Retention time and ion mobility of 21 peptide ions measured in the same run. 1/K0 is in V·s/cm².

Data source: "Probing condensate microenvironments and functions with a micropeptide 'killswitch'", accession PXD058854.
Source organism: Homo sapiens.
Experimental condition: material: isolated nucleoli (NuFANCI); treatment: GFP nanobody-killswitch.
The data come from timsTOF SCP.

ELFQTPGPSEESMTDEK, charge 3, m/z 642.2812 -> 1/K0 0.828, RT 33.0 min
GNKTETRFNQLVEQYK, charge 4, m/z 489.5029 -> 1/K0 0.772, RT 28.5 min
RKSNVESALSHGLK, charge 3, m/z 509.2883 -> 1/K0 0.827, RT 16.1 min
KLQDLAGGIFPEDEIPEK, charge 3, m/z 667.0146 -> 1/K0 0.864, RT 42.8 min
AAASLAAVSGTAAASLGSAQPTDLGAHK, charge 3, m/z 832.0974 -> 1/K0 1.043, RT 39.1 min
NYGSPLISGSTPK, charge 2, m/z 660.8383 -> 1/K0 0.947, RT 27.1 min
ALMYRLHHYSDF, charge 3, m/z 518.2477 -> 1/K0 0.755, RT 29.4 min
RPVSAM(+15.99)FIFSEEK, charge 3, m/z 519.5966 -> 1/K0 0.822, RT 33.4 min
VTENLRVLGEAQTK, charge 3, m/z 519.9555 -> 1/K0 0.754, RT 25.6 min
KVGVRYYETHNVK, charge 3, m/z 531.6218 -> 1/K0 0.788, RT 13.0 min
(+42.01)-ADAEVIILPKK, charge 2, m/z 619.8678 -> 1/K0 0.935, RT 38.5 min
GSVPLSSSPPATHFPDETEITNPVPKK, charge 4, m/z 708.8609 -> 1/K0 0.956, RT 36.0 min
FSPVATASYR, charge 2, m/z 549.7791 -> 1/K0 0.858, RT 24.2 min
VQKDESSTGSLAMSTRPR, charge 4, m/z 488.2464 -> 1/K0 0.815, RT 15.7 min
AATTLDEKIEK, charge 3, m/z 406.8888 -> 1/K0 0.732, RT 16.4 min
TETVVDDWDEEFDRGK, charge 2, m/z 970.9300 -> 1/K0 1.123, RT 37.9 min
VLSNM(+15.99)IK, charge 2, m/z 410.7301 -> 1/K0 0.747, RT 23.4 min
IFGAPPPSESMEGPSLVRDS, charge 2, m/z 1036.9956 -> 1/K0 1.204, RT 40.7 min
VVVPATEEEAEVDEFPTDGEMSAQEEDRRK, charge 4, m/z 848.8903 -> 1/K0 1.000, RT 35.1 min
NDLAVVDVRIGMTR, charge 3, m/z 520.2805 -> 1/K0 0.815, RT 38.8 min
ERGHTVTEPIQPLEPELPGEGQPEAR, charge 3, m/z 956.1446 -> 1/K0 0.988, RT 35.5 min